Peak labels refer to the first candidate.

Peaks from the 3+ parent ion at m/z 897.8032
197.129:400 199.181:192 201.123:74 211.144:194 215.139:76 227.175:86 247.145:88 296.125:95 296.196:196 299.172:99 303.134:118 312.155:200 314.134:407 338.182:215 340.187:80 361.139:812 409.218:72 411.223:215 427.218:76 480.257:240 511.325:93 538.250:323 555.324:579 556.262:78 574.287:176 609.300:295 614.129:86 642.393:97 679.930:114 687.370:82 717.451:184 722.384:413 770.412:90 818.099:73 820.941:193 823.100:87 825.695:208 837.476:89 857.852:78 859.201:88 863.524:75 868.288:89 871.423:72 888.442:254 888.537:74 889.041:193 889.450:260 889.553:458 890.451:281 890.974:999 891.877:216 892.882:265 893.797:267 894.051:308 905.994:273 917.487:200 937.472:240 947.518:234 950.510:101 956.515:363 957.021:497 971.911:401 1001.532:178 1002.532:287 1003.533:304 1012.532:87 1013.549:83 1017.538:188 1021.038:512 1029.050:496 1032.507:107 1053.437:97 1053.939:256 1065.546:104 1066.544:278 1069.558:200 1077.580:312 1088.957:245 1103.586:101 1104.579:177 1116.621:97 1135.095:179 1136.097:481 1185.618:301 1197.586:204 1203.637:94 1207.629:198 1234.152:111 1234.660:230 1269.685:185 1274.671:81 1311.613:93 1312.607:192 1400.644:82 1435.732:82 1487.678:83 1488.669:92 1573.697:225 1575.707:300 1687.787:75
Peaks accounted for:
555.324,y5
770.412,y7 +SQ
917.487,y8 +F
1032.507,y9 +D
820.941,y14++
905.994,y16++ +GL
956.515,y17++ +T
1021.038,y18++ +E
1077.580,y19++ +L
1135.095,y20++ +D
1185.618,y21++ +T
1234.152,y22++ +P
823.100,y22+++
538.250,b5
1207.629,b11
947.518,y17-H2O++
1012.532,y18-NH3++
197.129,a2
296.125,internal-PTD-H2O
314.134,internal-PTD
340.187,internal-PLE
427.218,internal-LPTD
556.262,internal-PTDLE
957.021,y17++ iso1
1234.660,y22++ iso1
Assignment: [Gln->pyro-Glu]-QLPTDLETGLRPLEIDFSQPSPVR
Chance of being right: 99%
Modifications: cyclisation to pyroglutamate on the N-terminus
Explained intensity: 29%
Bond coverage: 13 of 23
Source protein: OppC in a binding protein-dependent transport system (sll0833, Q55416)

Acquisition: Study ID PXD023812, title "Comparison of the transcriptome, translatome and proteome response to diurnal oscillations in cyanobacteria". Sample source (organism): Synechocystis sp. PCC 6803 substr. GT-I. The digestion used trypsin. MS/MS on Q Exactive HF, fragmentation by HCD.